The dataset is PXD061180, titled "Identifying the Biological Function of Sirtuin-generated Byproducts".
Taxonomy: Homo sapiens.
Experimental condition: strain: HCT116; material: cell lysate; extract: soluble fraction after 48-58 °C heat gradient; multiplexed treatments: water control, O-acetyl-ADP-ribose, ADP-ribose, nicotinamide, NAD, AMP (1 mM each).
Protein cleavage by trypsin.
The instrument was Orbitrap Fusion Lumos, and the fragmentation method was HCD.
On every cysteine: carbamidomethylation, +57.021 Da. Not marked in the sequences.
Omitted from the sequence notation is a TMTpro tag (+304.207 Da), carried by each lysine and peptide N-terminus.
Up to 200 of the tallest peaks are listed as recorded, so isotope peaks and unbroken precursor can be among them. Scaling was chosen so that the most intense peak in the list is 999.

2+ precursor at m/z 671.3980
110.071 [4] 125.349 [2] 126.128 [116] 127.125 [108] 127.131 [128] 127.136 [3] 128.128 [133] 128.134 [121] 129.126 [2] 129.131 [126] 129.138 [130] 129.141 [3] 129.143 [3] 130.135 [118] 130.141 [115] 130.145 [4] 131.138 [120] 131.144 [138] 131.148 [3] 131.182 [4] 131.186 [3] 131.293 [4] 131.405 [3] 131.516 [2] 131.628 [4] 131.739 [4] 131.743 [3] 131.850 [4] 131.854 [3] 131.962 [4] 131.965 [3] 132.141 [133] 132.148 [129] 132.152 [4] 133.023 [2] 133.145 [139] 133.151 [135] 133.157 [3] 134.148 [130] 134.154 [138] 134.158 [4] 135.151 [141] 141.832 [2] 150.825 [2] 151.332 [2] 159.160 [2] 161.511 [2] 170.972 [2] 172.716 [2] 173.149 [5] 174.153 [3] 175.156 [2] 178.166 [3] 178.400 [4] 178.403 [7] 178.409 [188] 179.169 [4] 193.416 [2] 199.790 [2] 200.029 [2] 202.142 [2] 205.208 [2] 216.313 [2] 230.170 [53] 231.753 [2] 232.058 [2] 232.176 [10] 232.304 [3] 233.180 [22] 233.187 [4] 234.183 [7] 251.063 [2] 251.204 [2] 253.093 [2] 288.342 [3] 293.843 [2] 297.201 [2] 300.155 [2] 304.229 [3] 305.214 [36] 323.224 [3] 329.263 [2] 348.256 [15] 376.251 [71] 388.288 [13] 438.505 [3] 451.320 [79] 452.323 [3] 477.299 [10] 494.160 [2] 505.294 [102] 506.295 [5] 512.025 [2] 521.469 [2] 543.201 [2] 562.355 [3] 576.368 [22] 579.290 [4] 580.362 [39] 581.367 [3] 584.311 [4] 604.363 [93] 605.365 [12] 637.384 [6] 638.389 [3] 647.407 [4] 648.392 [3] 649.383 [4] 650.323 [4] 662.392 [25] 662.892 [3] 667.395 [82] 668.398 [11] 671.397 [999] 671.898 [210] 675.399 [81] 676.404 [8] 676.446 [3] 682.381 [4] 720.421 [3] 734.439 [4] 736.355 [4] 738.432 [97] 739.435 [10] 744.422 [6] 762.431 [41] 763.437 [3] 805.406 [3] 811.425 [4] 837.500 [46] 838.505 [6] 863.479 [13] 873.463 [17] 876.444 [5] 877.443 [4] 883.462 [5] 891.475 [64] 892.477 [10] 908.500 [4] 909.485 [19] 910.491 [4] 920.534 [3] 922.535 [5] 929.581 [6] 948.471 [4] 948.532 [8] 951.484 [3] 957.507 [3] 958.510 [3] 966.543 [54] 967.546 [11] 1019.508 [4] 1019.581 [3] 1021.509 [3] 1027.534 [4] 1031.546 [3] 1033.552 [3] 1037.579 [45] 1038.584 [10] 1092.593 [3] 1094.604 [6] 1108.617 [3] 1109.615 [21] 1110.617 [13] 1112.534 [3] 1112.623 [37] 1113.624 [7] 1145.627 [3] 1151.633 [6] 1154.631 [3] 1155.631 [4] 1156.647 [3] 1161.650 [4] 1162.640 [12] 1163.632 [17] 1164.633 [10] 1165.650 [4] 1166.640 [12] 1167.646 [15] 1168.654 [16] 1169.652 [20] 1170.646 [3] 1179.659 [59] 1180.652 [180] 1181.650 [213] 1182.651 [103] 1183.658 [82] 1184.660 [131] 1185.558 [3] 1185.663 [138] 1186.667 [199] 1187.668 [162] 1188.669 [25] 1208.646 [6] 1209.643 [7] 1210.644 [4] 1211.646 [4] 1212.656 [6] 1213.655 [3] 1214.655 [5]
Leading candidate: AEVASEK 0.99
Modifications: only the fixed ones
Chemical formula: C46[13C]14H102N10[15N]4O19
Calculated monoisotopic mass: 1340.7797 Da
Error: +1.3 ppm
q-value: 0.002
Peak identities:
451.320 y1
580.362 y2
667.395 y3
738.432 y4
837.500 y5
966.543 y6
376.251 b1
505.294 b2
604.363 b3
675.399 b4
762.431 b5
891.475 b6
562.355 y2-H2O
649.383 y3-H2O
720.421 y4-H2O
948.532 y6-H2O
744.422 b5-H2O
873.463 b6-H2O
348.256 a1
477.299 a2
576.368 a3
647.407 a4
734.439 a5
863.479 a6
662.392 precursor-H2O++
671.397 precursor++
300.155 int(EVA)
305.214 cleaved tag
126.128 tag reporter
127.125 tag reporter
127.131 tag reporter
127.136 tag reporter
128.128 tag reporter
128.134 tag reporter
129.126 tag reporter
129.131 tag reporter
129.138 tag reporter
129.141 tag reporter
129.143 tag reporter
130.135 tag reporter
130.141 tag reporter
130.145 tag reporter
131.138 tag reporter
131.144 tag reporter
131.148 tag reporter
132.141 tag reporter
132.148 tag reporter
132.152 tag reporter
133.145 tag reporter
133.151 tag reporter
133.157 tag reporter
134.148 tag reporter
134.154 tag reporter
134.158 tag reporter
135.151 tag reporter
452.323 y1 isotope
506.295 b2 isotope
581.367 y2 isotope
605.365 b3 isotope
662.892 precursor-H2O++ isotope
668.398 y3 isotope
671.898 precursor++ isotope
676.404 b4 isotope
739.435 y4 isotope
763.437 b5 isotope
838.505 y5 isotope
892.477 b6 isotope
967.546 y6 isotope